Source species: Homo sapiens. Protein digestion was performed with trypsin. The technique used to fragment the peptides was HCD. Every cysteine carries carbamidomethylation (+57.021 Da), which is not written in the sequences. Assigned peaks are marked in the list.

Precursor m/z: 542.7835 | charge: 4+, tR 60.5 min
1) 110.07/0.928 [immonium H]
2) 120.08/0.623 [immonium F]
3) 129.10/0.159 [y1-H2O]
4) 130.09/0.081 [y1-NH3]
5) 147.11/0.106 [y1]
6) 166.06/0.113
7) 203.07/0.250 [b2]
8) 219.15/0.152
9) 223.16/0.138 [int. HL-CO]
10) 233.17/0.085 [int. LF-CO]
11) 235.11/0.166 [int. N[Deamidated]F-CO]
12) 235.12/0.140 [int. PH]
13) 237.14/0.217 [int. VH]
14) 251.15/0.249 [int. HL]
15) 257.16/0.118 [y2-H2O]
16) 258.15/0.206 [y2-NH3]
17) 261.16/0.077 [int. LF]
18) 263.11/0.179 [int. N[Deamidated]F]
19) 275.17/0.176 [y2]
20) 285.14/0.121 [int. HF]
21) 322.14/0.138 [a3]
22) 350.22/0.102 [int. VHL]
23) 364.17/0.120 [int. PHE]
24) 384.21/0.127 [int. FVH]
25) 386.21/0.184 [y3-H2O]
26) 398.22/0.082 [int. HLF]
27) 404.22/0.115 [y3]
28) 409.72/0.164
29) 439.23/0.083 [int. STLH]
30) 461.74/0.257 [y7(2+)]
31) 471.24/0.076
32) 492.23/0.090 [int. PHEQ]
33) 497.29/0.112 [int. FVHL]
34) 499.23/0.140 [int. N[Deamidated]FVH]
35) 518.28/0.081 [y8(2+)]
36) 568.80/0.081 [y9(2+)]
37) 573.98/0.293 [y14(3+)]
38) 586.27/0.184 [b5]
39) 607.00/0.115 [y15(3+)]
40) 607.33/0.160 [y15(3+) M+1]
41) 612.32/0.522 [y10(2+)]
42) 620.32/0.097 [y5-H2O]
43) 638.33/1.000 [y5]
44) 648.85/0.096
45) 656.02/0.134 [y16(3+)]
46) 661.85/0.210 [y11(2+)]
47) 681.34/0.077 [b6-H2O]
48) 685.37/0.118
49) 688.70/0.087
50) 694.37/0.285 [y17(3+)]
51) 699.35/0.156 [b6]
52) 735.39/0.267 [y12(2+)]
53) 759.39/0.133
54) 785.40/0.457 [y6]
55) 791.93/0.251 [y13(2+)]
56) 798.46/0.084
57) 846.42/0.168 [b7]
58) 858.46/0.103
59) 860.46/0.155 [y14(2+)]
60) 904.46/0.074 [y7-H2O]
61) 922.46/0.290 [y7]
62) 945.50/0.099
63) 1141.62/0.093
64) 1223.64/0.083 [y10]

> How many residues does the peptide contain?
Length: 18 residues.

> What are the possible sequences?
SN[Deamidated]FVHLFVSTLHFPHEQK
Match confidence: almost certain